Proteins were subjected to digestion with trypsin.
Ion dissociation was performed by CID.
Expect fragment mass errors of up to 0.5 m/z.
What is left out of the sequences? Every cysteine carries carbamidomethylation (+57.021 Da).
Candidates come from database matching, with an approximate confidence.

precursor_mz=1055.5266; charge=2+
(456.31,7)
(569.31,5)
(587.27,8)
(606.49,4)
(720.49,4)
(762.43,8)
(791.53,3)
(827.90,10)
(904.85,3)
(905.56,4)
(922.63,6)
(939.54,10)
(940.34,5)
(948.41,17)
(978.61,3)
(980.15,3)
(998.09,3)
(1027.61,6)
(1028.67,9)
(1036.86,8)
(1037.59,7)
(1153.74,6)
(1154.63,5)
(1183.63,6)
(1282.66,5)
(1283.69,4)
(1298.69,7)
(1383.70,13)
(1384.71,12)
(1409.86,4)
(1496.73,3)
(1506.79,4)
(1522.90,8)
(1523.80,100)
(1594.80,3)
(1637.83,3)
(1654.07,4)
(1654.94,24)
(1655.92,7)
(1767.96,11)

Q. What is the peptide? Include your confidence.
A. TLQIMPQDFNSDGFFITK(+8)
Confidence: 99%

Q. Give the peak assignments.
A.
720.49: y6
922.63: y8
1183.63: y10
1298.69: y11
1523.80: y13
762.43: y13^2+
1654.94: y14
827.90: y14^2+
1767.96: y15
948.41: y16^2+
456.31: b4
587.27: b5
1594.80: b14
905.56: y8-NH3
1506.79: y13-NH3
1637.83: y14-NH3
939.54: y16-H2O^2+
569.31: b5-H2O
1655.92: y14 13C

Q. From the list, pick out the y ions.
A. y6, y8, y10, y11, y13, y14, y15 and y16.